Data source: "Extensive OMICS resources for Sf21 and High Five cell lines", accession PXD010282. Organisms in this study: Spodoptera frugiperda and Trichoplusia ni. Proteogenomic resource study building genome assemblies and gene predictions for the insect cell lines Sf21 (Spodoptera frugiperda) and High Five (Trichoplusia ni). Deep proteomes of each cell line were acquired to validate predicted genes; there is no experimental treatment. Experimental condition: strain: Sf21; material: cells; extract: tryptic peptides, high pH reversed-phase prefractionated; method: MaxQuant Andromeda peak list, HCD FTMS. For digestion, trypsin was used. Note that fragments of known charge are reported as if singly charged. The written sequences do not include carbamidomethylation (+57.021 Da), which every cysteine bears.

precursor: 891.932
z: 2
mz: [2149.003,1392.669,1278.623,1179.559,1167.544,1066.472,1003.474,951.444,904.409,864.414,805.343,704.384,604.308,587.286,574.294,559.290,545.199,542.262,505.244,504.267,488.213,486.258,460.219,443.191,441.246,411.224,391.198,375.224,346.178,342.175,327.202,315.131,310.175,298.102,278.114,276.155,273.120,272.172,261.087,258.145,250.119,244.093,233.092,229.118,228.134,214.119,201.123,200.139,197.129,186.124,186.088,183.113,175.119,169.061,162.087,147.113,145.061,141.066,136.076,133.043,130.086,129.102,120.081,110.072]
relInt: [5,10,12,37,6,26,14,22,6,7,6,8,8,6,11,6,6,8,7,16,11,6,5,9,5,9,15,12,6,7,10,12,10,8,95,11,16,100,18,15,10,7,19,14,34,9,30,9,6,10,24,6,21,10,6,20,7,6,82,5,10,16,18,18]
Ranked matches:
* YNLNVLDSCSIEVEK [confident, 99%]
Monoisotopic mass: 1781.8506 Da | Share of listed intensity explained: 62% | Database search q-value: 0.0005 | Taxon: Spodoptera frugiperda | Neutral mass: 1781.849 Da | Order taken from the database: Y1-N2, S10-I11
Assignments: y1-H2O (129.102), y1-NH3 (130.086), imm C(cam) (133.043), imm Y (136.076), y1 (147.113), internal-SI-H2O (183.113), internal-NV-CO (186.124), internal-NL-CO (200.139), internal-SI (201.123), internal-NV (214.119), internal-NL (228.134), internal-LD (229.118), a2 (250.119), y2-H2O (258.145), b2-NH3 (261.087), y2 (276.155), b2 (278.114), internal-LNV (327.202), internal-NLN (342.175), y3 (375.224), b3 (391.198), internal-NLNV (441.246), y4-H2O (486.258), b4-NH3 (488.213), y4 (504.267), b4 (505.244), b5-NH3 (587.286), b5 (604.308), y6 (704.384), y7 (864.414), y8 (951.444), y9 (1066.472), y10 (1179.559), y11 (1278.623), y12 (1392.669)